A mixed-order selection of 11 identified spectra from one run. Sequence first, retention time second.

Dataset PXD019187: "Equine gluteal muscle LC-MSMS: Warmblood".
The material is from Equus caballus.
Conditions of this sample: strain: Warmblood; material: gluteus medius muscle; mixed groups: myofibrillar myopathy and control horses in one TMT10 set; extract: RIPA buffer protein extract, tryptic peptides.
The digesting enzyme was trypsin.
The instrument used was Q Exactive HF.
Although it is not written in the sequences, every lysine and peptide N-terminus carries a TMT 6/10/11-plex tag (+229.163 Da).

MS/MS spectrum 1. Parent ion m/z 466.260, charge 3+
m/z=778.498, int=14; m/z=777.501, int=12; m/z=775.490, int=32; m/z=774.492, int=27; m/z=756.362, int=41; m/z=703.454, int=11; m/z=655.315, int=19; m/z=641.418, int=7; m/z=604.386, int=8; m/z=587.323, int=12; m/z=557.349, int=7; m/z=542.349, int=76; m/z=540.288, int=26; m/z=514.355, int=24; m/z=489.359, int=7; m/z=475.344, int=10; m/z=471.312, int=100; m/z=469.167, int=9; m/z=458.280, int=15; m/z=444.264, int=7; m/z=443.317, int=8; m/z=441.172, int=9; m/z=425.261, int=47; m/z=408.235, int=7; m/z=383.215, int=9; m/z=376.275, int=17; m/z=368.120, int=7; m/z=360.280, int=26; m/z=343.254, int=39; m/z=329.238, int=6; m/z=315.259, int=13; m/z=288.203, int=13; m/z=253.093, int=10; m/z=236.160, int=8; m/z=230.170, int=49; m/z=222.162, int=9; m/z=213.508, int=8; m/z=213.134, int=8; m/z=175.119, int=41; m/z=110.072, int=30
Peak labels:
471.31: b2
542.35: b3
230.17: cleaved tag
425.26: y3
175.12: y1
756.36: y6
343.25: b1
110.07: imm(H)
540.29: y4
514.36: a3
655.32: y5
288.20: y2
315.26: a1
253.09: int. DH
469.17: int. TDDH
443.32: a2
213.13: y3++
408.24: y3-NH3
641.42: b4
368.12: int. DDH
Best hit: LQAVTDDHIR [99%]
RT (min): 42.8

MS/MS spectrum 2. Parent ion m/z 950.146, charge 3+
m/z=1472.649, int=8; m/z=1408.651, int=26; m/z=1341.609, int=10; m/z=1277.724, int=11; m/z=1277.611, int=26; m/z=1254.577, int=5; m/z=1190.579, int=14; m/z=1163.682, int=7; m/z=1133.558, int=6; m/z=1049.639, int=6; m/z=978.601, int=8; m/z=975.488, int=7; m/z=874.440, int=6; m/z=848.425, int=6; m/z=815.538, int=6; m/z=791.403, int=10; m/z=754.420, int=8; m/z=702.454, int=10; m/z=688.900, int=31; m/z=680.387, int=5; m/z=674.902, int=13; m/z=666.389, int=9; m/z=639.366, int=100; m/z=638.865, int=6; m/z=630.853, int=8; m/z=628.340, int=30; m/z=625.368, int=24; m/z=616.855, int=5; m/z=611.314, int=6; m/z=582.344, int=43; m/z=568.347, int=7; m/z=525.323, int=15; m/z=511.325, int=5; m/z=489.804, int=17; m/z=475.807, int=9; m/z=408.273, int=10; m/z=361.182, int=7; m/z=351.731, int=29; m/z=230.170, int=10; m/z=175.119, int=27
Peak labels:
639.37: b7++
582.34: b6++
688.90: b8++
628.34: y6
351.73: b2++
175.12: y1
1277.61: y13-CH4SO
1408.65: y14-CH4SO
489.80: b4++
525.32: b5++
1190.58: y12-CH4SO
1277.72: b7
791.40: y7
230.17: cleaved tag
702.45: b2
408.27: b3++
1341.61: y13
1472.65: y14
978.60: b4
754.42: b9++
630.85: b7-NH3++
1163.68: b6
975.49: y9-CH4SO
361.18: y3
611.31: y6-NH3
1049.64: b5
815.54: b3
1133.56: y11-CH4SO
874.44: y8-CH4SO
680.39: b8-NH3++
1254.58: y12
Best hit: KDLYANNVMSGGTTM(+15.99)YPGIADR [99%]
RT (min): 63.4

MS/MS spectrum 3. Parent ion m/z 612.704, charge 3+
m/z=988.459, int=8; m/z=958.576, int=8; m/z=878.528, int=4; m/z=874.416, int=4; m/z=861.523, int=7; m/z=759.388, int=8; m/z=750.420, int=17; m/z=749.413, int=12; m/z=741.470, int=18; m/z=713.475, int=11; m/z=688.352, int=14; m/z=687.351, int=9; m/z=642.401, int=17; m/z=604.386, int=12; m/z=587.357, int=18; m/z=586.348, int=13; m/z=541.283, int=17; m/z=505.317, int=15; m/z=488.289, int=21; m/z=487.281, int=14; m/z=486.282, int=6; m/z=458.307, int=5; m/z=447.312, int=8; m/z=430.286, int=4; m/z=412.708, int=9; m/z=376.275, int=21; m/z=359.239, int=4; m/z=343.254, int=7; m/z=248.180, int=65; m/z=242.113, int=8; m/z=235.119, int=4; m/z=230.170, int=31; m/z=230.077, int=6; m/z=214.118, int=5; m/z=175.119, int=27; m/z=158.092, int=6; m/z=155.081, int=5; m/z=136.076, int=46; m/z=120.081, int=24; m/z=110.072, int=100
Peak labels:
110.07: imm(H)
230.17: cleaved tag
488.29: b7++
376.28: y1
587.36: y3-NH3
741.47: b5
642.40: b4
505.32: y2
604.39: y3
713.48: a5
958.58: y7
242.11: int. PGS
861.52: y6
343.25: b1
878.53: b6
359.24: y4++
Best hit: LIEGVHPGSLVEK [99%]
RT (min): 61.4

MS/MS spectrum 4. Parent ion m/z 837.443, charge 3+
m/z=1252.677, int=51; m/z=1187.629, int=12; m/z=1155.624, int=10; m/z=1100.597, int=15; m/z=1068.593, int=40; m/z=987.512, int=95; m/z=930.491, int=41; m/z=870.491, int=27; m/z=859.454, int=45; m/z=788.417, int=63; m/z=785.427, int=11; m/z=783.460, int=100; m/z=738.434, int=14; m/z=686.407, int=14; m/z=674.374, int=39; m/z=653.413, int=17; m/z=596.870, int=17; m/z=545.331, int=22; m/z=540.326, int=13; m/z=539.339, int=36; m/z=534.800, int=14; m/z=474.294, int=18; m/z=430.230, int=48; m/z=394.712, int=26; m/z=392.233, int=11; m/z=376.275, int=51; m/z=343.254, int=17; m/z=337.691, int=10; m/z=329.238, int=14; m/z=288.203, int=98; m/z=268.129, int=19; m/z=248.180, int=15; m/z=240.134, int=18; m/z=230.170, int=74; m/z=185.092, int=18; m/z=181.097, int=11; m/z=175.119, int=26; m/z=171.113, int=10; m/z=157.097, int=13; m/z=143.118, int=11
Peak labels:
783.46: y4
987.51: b8
230.17: cleaved tag
788.42: b5
376.28: y1
1252.68: y9
859.45: b6
930.49: b7
1068.59: y7
674.37: b4
539.34: y2
870.49: y5
545.33: b3
474.29: b2
185.09: int. PS
343.25: b1
1100.60: b9
686.41: y3
534.80: y7++
157.10: int. PS-CO
1187.63: b10
143.12: int. GI-CO
392.23: y4++
1155.62: y8
171.11: int. GI
Best hit: IMAENAAGISAPSPTSPFYK [99%]
RT (min): 77.1

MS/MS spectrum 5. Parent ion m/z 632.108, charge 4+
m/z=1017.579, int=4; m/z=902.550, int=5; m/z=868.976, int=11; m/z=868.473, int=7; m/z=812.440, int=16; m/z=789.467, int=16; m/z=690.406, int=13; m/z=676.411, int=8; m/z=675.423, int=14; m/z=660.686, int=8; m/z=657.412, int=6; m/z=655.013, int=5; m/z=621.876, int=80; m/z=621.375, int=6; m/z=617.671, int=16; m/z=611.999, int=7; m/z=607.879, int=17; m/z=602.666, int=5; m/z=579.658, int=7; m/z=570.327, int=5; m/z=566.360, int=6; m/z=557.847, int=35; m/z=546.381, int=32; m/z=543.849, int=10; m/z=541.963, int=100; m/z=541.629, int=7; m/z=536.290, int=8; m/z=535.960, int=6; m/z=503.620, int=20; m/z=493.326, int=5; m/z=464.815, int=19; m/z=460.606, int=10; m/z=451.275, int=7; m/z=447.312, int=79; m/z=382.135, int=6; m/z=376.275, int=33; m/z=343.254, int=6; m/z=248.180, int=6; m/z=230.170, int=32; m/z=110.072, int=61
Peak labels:
541.96: b10+++
621.88: b7++
447.31: y2
110.07: imm(H)
557.85: b6++
376.28: y1
546.38: y3
230.17: cleaved tag
503.62: b9+++
464.82: b4++
812.44: b10++
789.47: y5
617.67: b12+++
675.42: y4
690.41: b8++
868.98: b11++
460.61: b8+++
660.69: b13+++
579.66: b11+++
657.41: y4-H2O
382.14: int. HED
343.25: b1
902.55: y6
493.33: b5++
1017.58: y7
Best hit: IIKDGEQHEDLNEVAK [99%]
RT (min): 52.0

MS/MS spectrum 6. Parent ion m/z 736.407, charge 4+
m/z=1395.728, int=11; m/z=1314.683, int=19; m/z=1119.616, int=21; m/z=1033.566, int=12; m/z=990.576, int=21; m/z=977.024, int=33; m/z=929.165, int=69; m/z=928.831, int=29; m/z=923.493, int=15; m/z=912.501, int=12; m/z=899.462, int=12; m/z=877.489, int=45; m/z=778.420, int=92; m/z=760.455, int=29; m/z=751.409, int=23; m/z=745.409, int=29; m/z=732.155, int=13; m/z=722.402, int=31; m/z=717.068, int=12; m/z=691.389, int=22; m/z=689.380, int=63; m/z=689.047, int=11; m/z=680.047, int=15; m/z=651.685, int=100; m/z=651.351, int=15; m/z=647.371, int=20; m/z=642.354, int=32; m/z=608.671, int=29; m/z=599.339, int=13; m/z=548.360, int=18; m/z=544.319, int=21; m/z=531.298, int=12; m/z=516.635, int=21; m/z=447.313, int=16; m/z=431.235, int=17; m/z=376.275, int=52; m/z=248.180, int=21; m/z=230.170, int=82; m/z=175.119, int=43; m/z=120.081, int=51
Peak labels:
651.69: b10+++
778.42: y6
230.17: cleaved tag
689.38: b11+++
120.08: imm(F)
877.49: y7
175.12: y1
977.02: b10++
722.40: b12+++
608.67: b9+++
751.41: b13+++
691.39: y5
1119.62: y9
516.64: b7+++
990.58: y8
544.32: y4
431.24: y3
732.16: precursor-NH3++++
1033.57: b11++
531.30: b5++
912.50: b9++
1395.73: y11
Best hit: SEKEEKEFEELVSFIQQR [99%]
RT (min): 88.5

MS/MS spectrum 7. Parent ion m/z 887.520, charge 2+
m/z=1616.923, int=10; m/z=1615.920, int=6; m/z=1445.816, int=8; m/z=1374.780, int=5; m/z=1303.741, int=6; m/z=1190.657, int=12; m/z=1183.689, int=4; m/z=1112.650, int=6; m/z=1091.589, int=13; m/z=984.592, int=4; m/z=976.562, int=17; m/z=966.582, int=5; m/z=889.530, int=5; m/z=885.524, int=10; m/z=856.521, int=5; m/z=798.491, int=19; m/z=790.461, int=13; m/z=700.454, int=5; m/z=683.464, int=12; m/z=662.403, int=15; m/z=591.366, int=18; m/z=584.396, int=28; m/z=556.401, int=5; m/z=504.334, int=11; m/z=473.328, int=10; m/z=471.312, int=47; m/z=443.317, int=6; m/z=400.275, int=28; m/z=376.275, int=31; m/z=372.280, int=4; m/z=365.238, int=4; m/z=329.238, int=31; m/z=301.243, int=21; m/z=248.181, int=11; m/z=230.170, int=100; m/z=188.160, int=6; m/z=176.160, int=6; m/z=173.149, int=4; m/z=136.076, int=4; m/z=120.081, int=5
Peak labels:
230.17: cleaved tag
471.31: b3
329.24: b1
376.28: y1
400.28: b2
584.40: b4
301.24: a1
798.49: b6
591.37: y3
976.56: y7
662.40: y4
1091.59: y8
790.46: y5
1190.66: y9
683.46: b5
504.33: y2
885.52: b7
1445.82: y12
1112.65: b9
1303.74: y10
443.32: a3
966.58: b8-H2O
1374.78: y11
889.53: y6
556.40: a4
372.28: a2
984.59: b8
1183.69: b10
Best hit: VAAIVDSVQASQK [99%]
RT (min): 68.4

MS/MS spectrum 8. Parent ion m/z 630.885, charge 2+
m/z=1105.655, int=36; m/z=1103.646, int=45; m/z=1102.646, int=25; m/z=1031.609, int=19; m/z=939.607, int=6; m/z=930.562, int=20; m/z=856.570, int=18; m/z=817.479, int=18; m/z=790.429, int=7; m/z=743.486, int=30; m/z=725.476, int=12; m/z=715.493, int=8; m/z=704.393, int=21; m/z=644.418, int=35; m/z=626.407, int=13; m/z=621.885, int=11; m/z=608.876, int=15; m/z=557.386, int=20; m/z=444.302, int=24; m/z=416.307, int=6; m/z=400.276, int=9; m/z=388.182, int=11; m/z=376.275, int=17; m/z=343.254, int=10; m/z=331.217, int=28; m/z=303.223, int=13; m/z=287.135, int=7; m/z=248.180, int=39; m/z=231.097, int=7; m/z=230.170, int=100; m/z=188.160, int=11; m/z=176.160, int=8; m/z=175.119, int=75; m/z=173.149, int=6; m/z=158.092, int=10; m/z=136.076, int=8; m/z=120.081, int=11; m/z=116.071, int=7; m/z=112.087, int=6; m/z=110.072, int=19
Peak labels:
230.17: cleaved tag
175.12: y1
644.42: b4
743.49: b5
331.22: b1
444.30: b2
704.39: y6
557.39: b3
930.56: y8
817.48: y7
856.57: b6
626.41: b4-H2O
303.22: a1
725.48: b5-H2O
621.89: precursor-H2O++
388.18: y3-NH3
158.09: y1-NH3
715.49: a5
287.14: y2-NH3
231.10: int. TE
416.31: a2
112.09: imm(R-NH3)
939.61: b7-H2O
Best hit: TLISVLTER [99%]
RT (min): 74.9

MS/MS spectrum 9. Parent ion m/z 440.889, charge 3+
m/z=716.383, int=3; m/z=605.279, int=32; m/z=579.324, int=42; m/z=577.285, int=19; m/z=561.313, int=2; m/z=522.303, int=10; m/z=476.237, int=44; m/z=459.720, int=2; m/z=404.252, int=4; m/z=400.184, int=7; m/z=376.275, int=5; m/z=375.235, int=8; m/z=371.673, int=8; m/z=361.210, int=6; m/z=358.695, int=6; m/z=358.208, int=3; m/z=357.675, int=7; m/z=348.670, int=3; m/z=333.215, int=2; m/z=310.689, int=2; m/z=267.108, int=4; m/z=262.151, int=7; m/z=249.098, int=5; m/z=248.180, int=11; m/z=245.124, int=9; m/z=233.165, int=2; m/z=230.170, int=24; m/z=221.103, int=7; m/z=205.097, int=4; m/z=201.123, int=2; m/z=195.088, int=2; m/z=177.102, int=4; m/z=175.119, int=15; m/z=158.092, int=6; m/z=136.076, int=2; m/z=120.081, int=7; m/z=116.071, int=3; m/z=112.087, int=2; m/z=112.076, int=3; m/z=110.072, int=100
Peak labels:
110.07: imm(H)
476.24: b2
579.32: y5
605.28: b3
230.17: cleaved tag
577.29: a3
175.12: y1
522.30: y4
245.12: y2-NH3
371.67: b4++
375.24: y3
120.08: imm(F)
400.18: b5++
262.15: y2
358.70: y6++
361.21: b1
158.09: y1-NH3
249.10: int. EH-H2O
267.11: int. EH
205.10: int. GF
177.10: int. GF-CO
358.21: y3-NH3
716.38: y6
333.22: a1
561.31: y5-H2O
112.09: imm(R-NH3)
201.12: int. IS
195.09: int. HG
Best hit: MDEHGFISR [99%]
RT (min): 42.5

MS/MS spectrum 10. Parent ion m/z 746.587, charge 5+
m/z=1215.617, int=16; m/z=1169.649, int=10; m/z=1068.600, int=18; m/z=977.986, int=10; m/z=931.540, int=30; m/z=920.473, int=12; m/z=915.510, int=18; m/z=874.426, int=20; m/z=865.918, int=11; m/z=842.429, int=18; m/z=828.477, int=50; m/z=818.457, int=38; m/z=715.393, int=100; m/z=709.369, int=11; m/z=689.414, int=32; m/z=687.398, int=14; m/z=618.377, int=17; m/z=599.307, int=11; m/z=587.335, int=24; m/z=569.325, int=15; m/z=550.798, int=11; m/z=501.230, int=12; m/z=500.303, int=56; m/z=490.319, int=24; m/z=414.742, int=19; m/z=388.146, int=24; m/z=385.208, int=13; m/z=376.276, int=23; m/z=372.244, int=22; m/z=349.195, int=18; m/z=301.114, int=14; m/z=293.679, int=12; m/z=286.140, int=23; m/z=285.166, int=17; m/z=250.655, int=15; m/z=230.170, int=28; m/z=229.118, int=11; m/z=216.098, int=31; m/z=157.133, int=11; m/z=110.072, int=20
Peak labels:
715.39: b5
500.30: b3
828.48: b6
818.46: y5
689.41: y4
216.10: int. QS
931.54: y6
230.17: cleaved tag
587.34: b4
490.32: y2
388.15: int. SQGD
286.14: int. GDL
376.28: y1
372.24: b2
110.07: imm(H)
874.43: y13++
1068.60: y7
842.43: y13-CH4SO++
915.51: b7
618.38: y3
1215.62: b10
569.33: b4-H2O
301.11: int. QGD
687.40: a5
385.21: int. GDLV
709.37: y10++
229.12: int. DL
865.92: y13-NH3++
1169.65: y8
Best hit: AAQSQLSQGDLVVAIDGVNTDTM(+15.99)THLEAQNK [99%]
RT (min): 74.8

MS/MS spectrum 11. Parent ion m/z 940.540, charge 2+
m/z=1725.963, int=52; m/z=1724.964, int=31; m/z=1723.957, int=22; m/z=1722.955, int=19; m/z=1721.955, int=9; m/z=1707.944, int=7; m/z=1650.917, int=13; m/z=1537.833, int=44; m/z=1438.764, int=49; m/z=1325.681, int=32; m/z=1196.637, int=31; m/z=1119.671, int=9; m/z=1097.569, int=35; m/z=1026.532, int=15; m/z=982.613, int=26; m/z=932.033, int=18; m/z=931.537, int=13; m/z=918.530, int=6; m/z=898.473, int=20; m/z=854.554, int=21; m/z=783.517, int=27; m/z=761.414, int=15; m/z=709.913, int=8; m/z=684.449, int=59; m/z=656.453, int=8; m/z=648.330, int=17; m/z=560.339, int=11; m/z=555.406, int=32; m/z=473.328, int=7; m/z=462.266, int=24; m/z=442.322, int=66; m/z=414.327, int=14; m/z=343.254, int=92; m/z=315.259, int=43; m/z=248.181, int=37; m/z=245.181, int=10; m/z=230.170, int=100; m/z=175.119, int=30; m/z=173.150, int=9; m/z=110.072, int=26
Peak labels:
230.17: cleaved tag
343.25: b1
442.32: b2
684.45: b4
1438.76: y13
1537.83: y14
315.26: a1
1097.57: y10
555.41: b3
1325.68: y12
1196.64: y11
175.12: y1
783.52: b5
110.07: imm(H)
982.61: b7
462.27: y4
854.55: b6
898.47: y8
932.03: precursor-NH3++
648.33: y6
761.41: y7
1026.53: y9
414.33: a2
931.54: precursor-H2O++
560.34: b8++
1119.67: b8
709.91: b11++
656.45: a4
Best hit: LVLEVAQHLGESTVR [99%]
RT (min): 77.8